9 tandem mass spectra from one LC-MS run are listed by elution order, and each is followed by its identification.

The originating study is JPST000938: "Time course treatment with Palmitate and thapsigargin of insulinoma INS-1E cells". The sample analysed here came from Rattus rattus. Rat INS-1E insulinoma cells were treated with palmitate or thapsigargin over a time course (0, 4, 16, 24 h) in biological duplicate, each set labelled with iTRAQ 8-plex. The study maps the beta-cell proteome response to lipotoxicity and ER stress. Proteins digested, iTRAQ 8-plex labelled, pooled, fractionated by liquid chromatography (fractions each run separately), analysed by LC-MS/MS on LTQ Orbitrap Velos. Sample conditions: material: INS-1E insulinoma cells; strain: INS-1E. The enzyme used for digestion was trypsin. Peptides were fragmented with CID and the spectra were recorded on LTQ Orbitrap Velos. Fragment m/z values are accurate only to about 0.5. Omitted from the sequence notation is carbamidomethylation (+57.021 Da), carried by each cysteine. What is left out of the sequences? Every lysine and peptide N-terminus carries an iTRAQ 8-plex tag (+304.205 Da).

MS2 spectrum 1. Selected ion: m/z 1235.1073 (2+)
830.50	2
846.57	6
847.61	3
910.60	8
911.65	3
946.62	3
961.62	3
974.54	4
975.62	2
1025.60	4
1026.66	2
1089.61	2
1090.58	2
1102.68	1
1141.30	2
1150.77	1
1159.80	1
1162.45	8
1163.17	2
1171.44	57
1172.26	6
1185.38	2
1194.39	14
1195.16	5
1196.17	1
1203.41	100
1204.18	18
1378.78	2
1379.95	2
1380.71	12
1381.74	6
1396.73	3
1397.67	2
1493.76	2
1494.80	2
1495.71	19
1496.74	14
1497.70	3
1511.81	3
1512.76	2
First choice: LAEQAERYDDM[Oxidation]ASAM[Oxidation]K - fairly high
Precursor error: -5.5 ppm; Cleavages seen: 3 of 15; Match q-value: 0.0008; Source protein: 14-3-3 protein eta (Ywhah, P68511); Observed mass: 2468.200 Da
Assignments: 974.54: y6 | 1089.61: y7 | 946.62: b6 | 1380.71: b9 | 1495.71: b10 | 975.62: y6 M+1 | 1090.58: y7 M+1 | 1381.74: b9 M+1 | 1496.74: b10 M+1

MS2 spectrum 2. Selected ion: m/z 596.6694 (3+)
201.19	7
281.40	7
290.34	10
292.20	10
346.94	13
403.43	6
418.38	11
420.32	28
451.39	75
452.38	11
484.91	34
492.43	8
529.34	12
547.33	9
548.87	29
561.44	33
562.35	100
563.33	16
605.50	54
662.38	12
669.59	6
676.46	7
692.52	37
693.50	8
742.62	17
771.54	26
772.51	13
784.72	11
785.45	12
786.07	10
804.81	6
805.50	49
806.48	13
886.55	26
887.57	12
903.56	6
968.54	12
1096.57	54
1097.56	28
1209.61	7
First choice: LEEEYQIQK - high
Precursor error: -3.5 ppm; Cleavages seen: 8 of 8; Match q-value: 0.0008; Source protein: ATP synthase mitochondrial F1 complex assembly factor 2 (Atpaf2, A0ABK0LH14); Observed mass: 1786.986 Da
Assignments: 451.39: y1 | 290.34: y2(2+) | 692.52: y3 | 346.94: y3(2+) | 492.43: y5(2+) | 418.38: b1 | 547.33: b2 | 676.46: b3 | 805.50: b4 | 403.43: b4(2+) | 968.54: b5 | 484.91: b5(2+) | 1096.57: b6 | 548.87: b6(2+) | 1209.61: b7 | 605.50: b7(2+) | 669.59: b8(2+) | 561.44: y2-H2O | 562.35: y2-NH3 | 529.34: b2-H2O | 452.38: y1 M+1 | 563.33: y2-NH3 M+1 | 693.50: y3 M+1 | 806.48: b4 M+1 | 1097.56: b6 M+1

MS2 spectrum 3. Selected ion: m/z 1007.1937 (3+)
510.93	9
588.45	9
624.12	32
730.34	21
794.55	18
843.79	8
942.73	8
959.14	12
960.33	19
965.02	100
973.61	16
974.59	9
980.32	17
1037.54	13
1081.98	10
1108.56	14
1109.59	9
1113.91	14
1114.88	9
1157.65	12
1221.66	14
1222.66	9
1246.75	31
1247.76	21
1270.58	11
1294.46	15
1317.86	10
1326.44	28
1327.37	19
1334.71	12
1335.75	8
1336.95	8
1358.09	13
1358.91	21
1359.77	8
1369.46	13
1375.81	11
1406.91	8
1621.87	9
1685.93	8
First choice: NM[Oxidation]IDAGDALIYM[Oxidation]EPEKQVVSR - fairly high
Precursor error: -0.8 ppm; Cleavages seen: 9 of 20; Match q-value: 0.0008; Source protein: Leucine--tRNA ligase, cytoplasmic (Lars1, Q5PPJ6); Observed mass: 3018.559 Da
Assignments: 588.45: y5 | 510.93: y6(2+) | 1246.75: y8 | 624.12: y8(2+) | 1375.81: y9 | 1685.93: y11 | 843.79: y11(2+) | 1113.91: y17(2+) | 794.55: b4 | 1037.54: b7 | 1108.56: b8 | 1221.66: b9 | 1334.71: b10 | 1109.59: b8 M+1 | 1222.66: b9 M+1 | 1247.76: y8 M+1 | 1335.75: b10 M+1

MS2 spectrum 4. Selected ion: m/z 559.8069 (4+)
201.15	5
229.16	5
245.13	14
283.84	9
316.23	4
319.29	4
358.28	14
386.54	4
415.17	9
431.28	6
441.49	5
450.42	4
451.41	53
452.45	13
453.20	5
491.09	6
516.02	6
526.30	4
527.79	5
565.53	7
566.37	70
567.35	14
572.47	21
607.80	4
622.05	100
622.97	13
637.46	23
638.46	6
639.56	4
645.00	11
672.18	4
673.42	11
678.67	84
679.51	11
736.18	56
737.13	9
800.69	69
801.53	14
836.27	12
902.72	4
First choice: VDHVQM[Oxidation]IVLDEADK - high
Precursor error: -2.0 ppm; Cleavages seen: 8 of 13; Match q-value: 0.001; Source protein: Probable ATP-dependent RNA helicase DDX6 (Ddx6, D3ZD73); Observed mass: 2235.198 Da
Assignments: 451.41: y1 | 566.37: y2 | 283.84: y2(2+) | 637.46: y3 | 319.29: y3(2+) | 441.49: y5(2+) | 516.02: b6(2+) | 572.47: b7(2+) | 622.05: b8(2+) | 678.67: b9(2+) | 736.18: b10(2+) | 800.69: b11(2+) | 836.27: b12(2+) | 452.45: y1 M+1 | 567.35: y2 M+1

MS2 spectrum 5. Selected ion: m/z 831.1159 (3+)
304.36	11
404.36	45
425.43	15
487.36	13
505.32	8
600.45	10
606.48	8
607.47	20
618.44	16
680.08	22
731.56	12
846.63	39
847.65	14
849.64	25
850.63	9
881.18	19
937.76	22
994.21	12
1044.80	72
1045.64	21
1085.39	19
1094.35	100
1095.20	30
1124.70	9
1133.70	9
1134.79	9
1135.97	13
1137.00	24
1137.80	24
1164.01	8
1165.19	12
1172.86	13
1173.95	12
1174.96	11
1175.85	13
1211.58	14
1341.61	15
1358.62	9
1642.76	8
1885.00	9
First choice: VTLLDGTEFSCDLEKR - high
Precursor error: +0.4 ppm; Cleavages seen: 10 of 15; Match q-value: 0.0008; Source protein: Erythrocyte membrane protein band 4.1-like 2 (Epb41l2, A0A0G2K162); Observed mass: 2490.326 Da
Assignments: 607.47: y2 | 304.36: y2(2+) | 849.64: y4 | 425.43: y4(2+) | 1124.70: y6 | 1211.58: y7 | 606.48: y7(2+) | 1358.62: y8 | 680.08: y8(2+) | 881.18: y12(2+) | 937.76: y13(2+) | 994.21: y14(2+) | 1044.80: y15(2+) | 404.36: b1 | 505.32: b2 | 618.44: b3 | 731.56: b4 | 846.63: b5 | 1133.70: b8 | 1642.76: b12 | 1885.00: b14 | 487.36: b2-H2O | 600.45: b3-H2O | 847.65: b5 M+1 | 850.63: y4 M+1

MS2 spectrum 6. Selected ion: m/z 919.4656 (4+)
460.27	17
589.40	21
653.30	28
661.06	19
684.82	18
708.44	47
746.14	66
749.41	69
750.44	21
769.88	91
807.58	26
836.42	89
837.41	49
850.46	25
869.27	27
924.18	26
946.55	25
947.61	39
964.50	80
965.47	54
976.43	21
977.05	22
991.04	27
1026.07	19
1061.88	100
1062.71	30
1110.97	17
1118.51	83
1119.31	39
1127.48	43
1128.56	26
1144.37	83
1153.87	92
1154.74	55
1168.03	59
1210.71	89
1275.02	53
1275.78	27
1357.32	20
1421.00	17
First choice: ILGAHILGPGAGEM[Oxidation]VNEAALALEYGASCEDVAR - fairly high
Precursor error: -1.5 ppm; Cleavages seen: 13 of 32; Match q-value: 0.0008; Source protein: Dihydrolipoyl dehydrogenase, mitochondrial (Dld, Q6P6R2); Observed mass: 3673.833 Da
Assignments: 460.27: y4 | 589.40: y5 | 749.41: y6 | 836.42: y7 | 964.50: y9 | 1127.48: y10 | 653.30: b11(2+) | 746.14: b13(2+) | 869.27: b15(2+) | 1026.07: b18(2+) | 1061.88: b19(2+) | 1118.51: b20(2+) | 1153.87: b21(2+) | 1275.02: b23(2+) | 946.55: y9-H2O | 750.44: y6 M+1 | 837.41: y7 M+1 | 965.47: y9 M+1 | 1128.56: y10 M+1

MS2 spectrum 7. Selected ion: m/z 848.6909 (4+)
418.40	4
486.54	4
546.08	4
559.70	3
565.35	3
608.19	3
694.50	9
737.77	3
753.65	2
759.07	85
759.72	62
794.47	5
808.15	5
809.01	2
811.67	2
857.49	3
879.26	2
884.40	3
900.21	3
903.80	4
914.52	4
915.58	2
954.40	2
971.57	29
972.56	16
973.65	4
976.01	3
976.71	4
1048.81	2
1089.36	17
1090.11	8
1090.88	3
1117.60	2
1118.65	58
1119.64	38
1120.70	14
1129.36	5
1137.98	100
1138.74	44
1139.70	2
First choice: LFEYGGFPPESNYLFLGDYVDRGK - fairly high
Precursor error: -1.2 ppm; Cleavages seen: 10 of 23; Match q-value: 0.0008; Observed mass: 3390.734 Da
Assignments: 976.01: y14(2+) | 1089.36: y16(2+) | 1137.98: y17(2+) | 759.07: y17(3+) | 418.40: b1 | 565.35: b2 | 694.50: b3 | 857.49: b4 | 914.52: b5 | 971.57: b6 | 1090.11: b16(2+) | 1118.65: b7 or b17(2+) | 915.58: b5 M+1 | 972.56: b6 M+1

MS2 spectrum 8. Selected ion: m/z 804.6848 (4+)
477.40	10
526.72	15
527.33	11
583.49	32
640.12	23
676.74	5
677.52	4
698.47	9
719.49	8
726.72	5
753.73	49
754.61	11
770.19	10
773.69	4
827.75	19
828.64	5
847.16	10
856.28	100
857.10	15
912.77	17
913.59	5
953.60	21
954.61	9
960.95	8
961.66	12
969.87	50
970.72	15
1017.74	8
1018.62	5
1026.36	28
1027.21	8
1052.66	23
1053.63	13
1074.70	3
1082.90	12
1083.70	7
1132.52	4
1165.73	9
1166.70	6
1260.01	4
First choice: SIVDAYVLLNLGDSVTTDHISPAGNIAR - fairly high
Precursor error: -1.2 ppm; Cleavages seen: 11 of 27; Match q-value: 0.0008; Source protein: Cytoplasmic aconitate hydratase (Aco1, Q63270); Observed mass: 3214.710 Da
Assignments: 698.47: y7 | 726.72: y14(2+) | 770.19: y15(2+) | 827.75: y16(2+) | 856.28: y17(2+) | 912.77: y18(2+) | 969.87: y19(2+) | 1026.36: y20(2+) | 1082.90: y21(2+) | 719.49: b4 | 953.60: b6 | 1052.66: b7 | 1165.73: b8 | 640.12: b9(2+) | 753.73: b11(2+) | 1260.01: b21(2+) | 847.16: y17-H2O(2+) | 477.40: a2 or b6(2+) | 583.49: y6-H2O or b8(2+) | 954.61: b6 M+1 | 1053.63: b7 M+1 | 1166.70: b8 M+1

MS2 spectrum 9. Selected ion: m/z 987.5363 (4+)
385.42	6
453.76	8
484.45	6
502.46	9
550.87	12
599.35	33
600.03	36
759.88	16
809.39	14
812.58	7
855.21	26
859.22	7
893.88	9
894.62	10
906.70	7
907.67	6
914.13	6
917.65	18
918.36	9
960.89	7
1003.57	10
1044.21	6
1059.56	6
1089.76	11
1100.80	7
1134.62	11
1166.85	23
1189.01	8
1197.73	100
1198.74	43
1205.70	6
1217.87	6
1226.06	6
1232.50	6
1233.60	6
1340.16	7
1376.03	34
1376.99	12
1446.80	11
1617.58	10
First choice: GSSGASVAAAAAAAVAVVESM[Oxidation]VTATEVAPPPPPVEVPIR - fairly high
Precursor error: +3.4 ppm; Cleavages seen: 14 of 38; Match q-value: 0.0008; Source protein: Chromodomain-helicase-DNA-binding protein 4 (Chd4, E9PU01); Observed mass: 3946.116 Da
Assignments: 385.42: y3 | 484.45: y4 | 809.39: y7 | 906.70: y8 | 453.76: y8(2+) | 1003.57: y9 | 502.46: y9(2+) | 1100.80: y10 | 550.87: y10(2+) | 1197.73: y11 | 599.35: y11(2+) | 1134.62: b11 | 1205.70: b12 | 1446.80: b15 | 759.88: b16(2+) | 1089.76: b22(2+) | 1226.06: b25(2+) | 1340.16: b27(2+) | 1376.03: b28(2+) | 914.13: b19-H2O(2+) | 1166.85: b24-H2O(2+) | 1198.74: y11 M+1